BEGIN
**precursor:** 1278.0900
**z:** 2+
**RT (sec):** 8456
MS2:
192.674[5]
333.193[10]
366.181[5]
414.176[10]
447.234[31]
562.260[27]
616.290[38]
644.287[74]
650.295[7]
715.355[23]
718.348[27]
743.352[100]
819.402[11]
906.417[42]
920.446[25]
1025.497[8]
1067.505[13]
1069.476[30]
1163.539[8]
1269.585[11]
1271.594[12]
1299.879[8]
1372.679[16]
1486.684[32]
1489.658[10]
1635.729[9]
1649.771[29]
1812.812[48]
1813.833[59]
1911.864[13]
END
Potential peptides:
1. VMFEHVYYNTGFFTTGVDNWK	99%
Modifications: none
Formula: C121H163N27O33S
Monoisotopic mass: 2554.1627 Da
Precursor mass error: +1.1 ppm
Matched intensity: 85%
Cleavages seen: 13 of 20
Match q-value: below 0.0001
Source protein: Up-regulated in Daf-2 domain-containing protein (pud-4, M1ZJ62)
Residues: 56-76
Measured neutral mass: 2554.165 Da
Annotated peaks: 333.193 (y2), 447.234 (y3), 562.260 (y4), 718.348 (y6), 819.402 (y7), 920.446 (y8), 1067.505 (y9), 1271.594 (y11), 1372.679 (y12), 1486.684 (y13), 1649.771 (y14), 1812.812 (y15), 1911.864 (y16), 644.287 (b5), 743.352 (b6), 906.417 (b7), 1069.476 (b8), 1635.729 (b13), 616.290 (a5), 715.355 (a6), 1269.585 (precursor-NH3++), 414.176 (FEH internal)

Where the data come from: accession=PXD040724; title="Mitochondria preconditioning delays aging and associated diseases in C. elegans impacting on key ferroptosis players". The sample analysed here came from Caenorhabditis elegans. About 4000 worms per sample lysed with a TissueLyser II, in-solution tryptic digestion, micro-SPE clean-up, LC-MS/MS on a Q Exactive. Sample conditions: material: whole worms; extract: tryptic digest of worm lysate. Peptides were generated by digestion with trypsin. MS used: Q Exactive.